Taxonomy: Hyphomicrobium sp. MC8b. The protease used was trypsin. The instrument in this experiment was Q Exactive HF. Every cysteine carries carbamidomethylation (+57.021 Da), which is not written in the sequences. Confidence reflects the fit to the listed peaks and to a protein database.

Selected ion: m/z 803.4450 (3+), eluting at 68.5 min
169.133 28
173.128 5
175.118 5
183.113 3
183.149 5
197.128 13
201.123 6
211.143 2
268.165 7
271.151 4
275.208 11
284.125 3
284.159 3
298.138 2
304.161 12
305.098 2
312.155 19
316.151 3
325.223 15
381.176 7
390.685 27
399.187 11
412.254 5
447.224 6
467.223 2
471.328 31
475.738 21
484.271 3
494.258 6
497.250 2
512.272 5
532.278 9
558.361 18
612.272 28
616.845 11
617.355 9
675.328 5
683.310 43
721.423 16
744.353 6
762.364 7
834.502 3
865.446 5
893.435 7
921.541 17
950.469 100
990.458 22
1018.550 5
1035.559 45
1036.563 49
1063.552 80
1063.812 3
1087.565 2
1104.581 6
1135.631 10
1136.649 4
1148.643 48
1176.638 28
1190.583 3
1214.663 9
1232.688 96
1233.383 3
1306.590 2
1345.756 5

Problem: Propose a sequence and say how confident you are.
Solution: NRPEDAPIGLIPVDSLYSPVKK, 0.99

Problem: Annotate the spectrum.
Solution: 275.208 = y2+ | 471.328 = y4+ | 558.361 = y5+ | 721.423 = y6+ | 834.502 = y7+ | 921.541 = y8+ | 1036.563 = y9+ | 1135.631 = y10+ | 1232.688 = y11+ | 616.845 = y11++ | 271.151 = b2+ | 497.250 = b4+ | 612.272 = b5+ | 683.310 = b6+ | 390.685 = b7++ | 447.224 = b8++ | 950.469 = b9+ | 475.738 = b9++ | 1063.552 = b10+ | 532.278 = b10++ | 1176.638 = b11+ | 1018.550 = y9-H2O+ | 467.223 = b9-NH3++ | 1035.559 = a10+ | 1148.643 = a11+ | 169.133 = internal PV-CO | 173.128 = internal SL-CO | 183.113 = internal SL-H2O | 183.149 = internal PI-CO | 197.128 = internal PV | 201.123 = internal SL | 211.143 = internal PI | 268.165 = internal PIG | 284.125 = internal DAP | 284.159 = internal SPV | 298.138 = internal DSL-H2O | 312.155 = internal PVD | 316.151 = internal DSL | 325.223 = internal PVK | 399.187 = internal PVDS | 412.254 = internal SPVK | 512.272 = internal PVDSL

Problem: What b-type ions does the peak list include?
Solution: b2, b4, b5, b6, b7, b8, b9, b10 and b11.

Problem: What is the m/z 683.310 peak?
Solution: m/z 683.310 is identified as b6+, representing the first 6 residues (NRPEDA), charge 1+.

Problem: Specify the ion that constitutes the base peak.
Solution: The ion observed at m/z 950.469 is b9+. It represents the first 9 residues (NRPEDAPIG), charge 1+.